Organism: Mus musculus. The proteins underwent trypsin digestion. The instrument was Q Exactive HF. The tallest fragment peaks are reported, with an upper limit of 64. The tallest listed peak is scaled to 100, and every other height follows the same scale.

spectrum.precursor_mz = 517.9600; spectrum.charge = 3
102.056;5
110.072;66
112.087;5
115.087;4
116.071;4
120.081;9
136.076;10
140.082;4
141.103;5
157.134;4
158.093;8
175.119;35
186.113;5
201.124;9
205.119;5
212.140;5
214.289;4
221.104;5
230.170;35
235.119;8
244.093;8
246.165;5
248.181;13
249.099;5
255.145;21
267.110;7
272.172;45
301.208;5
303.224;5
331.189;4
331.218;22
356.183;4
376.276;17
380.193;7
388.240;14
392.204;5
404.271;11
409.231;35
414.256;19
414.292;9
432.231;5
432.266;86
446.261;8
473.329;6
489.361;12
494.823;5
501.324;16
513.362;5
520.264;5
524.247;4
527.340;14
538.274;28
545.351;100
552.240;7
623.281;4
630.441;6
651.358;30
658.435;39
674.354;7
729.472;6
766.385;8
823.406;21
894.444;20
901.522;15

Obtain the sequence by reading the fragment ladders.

The precursor at m/z 517.9600 with charge 3+ has a neutral mass of 1550.858 Da.

From the C-terminus, the y series, with water plus one proton (19.018) as its origin:
y1 175.119: +156.101 = R
y2 272.172: +97.053 = P
y3 409.231: +137.059 = H
y4 538.274: +129.043 = E
y5 651.358: +113.084 = L/I
y6 766.385: +115.027 = D
y7 823.406: +57.021 = G
y8 894.444: +71.038 = A
Remainder from the last y ion to MH+: 657.42 = a gap that this step does not resolve

b-ion ladder, read starting at the N-terminus, from a single proton (1.007):
b1 331.218: +330.211 = T with the terminal +229.16
b2 432.266: +101.048 = T
b3 545.351: +113.085 = L/I
b4 658.435: +113.084 = L/I
b5 729.472: +71.037 = A
b7 901.522: +172.050 = a gap that could be D + G

The matching sequence is [TMT6plex]-TTLLAGDIEHPR, which has a calculated mass of 1550.862 Da. These steps cannot tell L from I.

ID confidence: 90%
Ion assignments: 102.056 = imm E | 110.072 = imm H | 112.087 = imm R-NH3 | 158.093 = y1-NH3 | 175.119 = y1 | 205.119 = y3++ | 230.170 = cleaved tag | 235.119 = internal HP | 244.093 = internal AGD | 249.099 = internal EH-H2O | 255.145 = y2-NH3 | 267.110 = internal EH | 272.172 = y2 | 303.224 = a1 | 331.218 = b1 | 380.193 = internal IEH | 392.204 = y3-NH3 | 404.271 = a2 | 409.231 = y3 | 414.256 = b2-H2O | 432.266 = b2 | 520.264 = y4-H2O | 527.340 = b3-H2O | 538.274 = y4 | 545.351 = b3 | 630.441 = a4 | 651.358 = y5 | 658.435 = b4 | 729.472 = b5 | 766.385 = y6 | 823.406 = y7 | 894.444 = y8 | 901.522 = b7